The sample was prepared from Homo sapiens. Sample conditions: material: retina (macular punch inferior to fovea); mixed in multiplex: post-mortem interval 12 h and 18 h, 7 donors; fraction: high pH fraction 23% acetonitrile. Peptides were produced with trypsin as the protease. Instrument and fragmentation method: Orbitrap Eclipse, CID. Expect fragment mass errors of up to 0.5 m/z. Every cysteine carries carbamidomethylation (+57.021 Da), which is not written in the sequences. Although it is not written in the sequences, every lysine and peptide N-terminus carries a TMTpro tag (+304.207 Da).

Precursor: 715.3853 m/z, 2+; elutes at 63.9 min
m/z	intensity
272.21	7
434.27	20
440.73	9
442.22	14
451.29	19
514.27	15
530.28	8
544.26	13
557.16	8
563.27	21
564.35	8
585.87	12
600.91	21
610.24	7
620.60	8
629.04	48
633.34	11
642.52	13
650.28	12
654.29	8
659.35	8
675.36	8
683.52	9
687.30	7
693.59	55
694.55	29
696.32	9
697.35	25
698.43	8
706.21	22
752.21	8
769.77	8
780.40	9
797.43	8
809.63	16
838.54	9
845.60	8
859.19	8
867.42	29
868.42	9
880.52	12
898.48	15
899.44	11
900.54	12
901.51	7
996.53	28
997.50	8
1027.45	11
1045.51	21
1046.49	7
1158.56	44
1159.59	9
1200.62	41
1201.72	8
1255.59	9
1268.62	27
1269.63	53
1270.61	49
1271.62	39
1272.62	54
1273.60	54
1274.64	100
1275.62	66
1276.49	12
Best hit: EESFTFIPR (high)
Modifications: only the fixed ones; Theoretical neutral mass: 1428.7574 Da; Precursor error: -0.9 ppm; Share of listed intensity explained: 24%; Bonds covered: 8 of 8; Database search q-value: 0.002; Source protein: Guanylate cyclase soluble subunit alpha-2 (GUCY1A2, P33402); Protein positions: 669-677; Neutral mass: 1428.756 Da
Marked peaks: 272.21 y2, 633.34 y5, 780.40 y6, 867.42 y7, 996.53 y8, 434.27 b1, 563.27 b2, 650.28 b3, 797.43 b4, 898.48 b5, 1045.51 b6, 1158.56 b7, 1255.59 b8, 880.52 b5-H2O, 1027.45 b6-H2O, 564.35 b2 isotope, 868.42 y7 isotope, 899.44 b5 isotope, 997.50 y8 isotope, 1046.49 b6 isotope, 1159.59 b7 isotope